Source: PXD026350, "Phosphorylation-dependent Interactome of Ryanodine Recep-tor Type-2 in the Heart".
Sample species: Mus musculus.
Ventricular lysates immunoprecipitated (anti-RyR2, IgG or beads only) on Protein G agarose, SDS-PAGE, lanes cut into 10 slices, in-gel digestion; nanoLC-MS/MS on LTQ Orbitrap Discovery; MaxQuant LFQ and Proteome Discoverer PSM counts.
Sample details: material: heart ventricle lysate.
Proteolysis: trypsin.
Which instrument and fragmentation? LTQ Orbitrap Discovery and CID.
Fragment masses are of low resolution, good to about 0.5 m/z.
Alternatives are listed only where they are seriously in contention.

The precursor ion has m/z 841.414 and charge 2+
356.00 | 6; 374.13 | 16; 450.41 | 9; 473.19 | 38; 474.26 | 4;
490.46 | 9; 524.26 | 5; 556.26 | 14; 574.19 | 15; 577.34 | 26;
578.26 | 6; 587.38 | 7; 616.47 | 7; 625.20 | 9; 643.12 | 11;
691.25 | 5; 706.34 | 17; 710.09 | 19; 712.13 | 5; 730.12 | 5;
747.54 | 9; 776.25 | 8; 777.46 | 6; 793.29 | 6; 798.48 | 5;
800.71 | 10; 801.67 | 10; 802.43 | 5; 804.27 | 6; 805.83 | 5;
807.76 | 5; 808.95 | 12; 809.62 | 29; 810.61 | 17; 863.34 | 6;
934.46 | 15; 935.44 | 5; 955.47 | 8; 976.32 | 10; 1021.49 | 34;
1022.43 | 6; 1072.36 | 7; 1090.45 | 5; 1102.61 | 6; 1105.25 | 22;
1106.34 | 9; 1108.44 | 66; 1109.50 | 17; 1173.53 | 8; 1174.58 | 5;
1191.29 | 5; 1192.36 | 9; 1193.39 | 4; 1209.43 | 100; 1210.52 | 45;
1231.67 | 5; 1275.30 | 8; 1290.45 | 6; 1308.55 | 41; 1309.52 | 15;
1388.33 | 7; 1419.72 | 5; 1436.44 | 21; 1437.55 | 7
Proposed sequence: (+57.02)-TSQVTSSDLESTLEK [moderate, 70%]
Fragment ions: 1209.43 y11; 1108.44 y10; 1210.52 y11+i; 1308.55 y12; 473.19 b4; 1021.49 y9; 577.34 y5; 1105.25 b10; 1436.44 y13; 706.34 y6; 1109.50 y10+i; 374.13 b3; 934.46 y8; 1309.52 y12+i; 574.19 b5; 556.26 b5-H2O; 643.12 b6-H2O; 976.32 b9; 1192.36 b11; 490.46 y4; 1106.34 b10+i; 1437.55 y13+i; 356.00 b3-H2O; 1290.45 y12-H2O; 1022.43 y9+i; 578.26 y5+i; 863.34 b8; 1419.72 y13-NH3; 935.44 y8+i; 1090.45 y10-H2O; 730.12 b7-H2O; 474.26 b4+i; 1193.39 b11+i